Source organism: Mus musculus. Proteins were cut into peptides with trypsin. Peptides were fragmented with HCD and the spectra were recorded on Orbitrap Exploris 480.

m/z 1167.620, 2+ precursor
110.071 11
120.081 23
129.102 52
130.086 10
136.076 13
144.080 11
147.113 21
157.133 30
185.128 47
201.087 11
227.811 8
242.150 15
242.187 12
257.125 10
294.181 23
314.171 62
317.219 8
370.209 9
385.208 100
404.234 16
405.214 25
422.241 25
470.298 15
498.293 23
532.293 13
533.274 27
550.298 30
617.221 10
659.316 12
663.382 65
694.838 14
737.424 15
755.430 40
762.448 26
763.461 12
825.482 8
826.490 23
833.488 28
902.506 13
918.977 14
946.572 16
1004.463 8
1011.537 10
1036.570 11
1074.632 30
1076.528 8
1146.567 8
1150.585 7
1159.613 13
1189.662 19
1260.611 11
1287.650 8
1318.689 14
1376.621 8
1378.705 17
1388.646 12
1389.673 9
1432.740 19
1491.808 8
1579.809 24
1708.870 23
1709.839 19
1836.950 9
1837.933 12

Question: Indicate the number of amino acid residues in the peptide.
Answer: 21 residues in total.

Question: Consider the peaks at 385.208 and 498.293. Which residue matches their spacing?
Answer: The residue mass of leucine or isoleucine (L/I) is 113.084, which matches the gap of 113.085.

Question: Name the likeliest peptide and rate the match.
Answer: AIEALKEFNEDGALAVLQQFK (0.99)

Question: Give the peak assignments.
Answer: b4 = 385.208, y5 = 663.382, b3 = 314.171, y1-H2O = 129.102, b2 = 185.128, b7 = 755.430, a2 = 157.133, y4 = 550.298, y10 = 1074.632, y7 = 833.488, y4-NH3 = 533.274, y6 = 762.448, y3 = 422.241, y3-NH3 = 405.214, y14 = 1579.809, y2 = 294.181, b5 = 498.293, Imm-F = 120.081, y1 = 147.113, y13 = 1432.740, y11 = 1189.662, y8 = 946.572, internal LQ = 242.150, a5 = 470.298, b7-H2O = 737.424, b13 2+ = 694.838, y12 = 1318.689, y16 2+ = 918.977, b8 = 902.506, internal LK = 242.187, b12 2+ = 659.316, b11 = 1260.611, internal EA = 201.087, internal QQ = 257.125, y1-NH3 = 130.086, y16 = 1836.950, internal LQQ = 370.209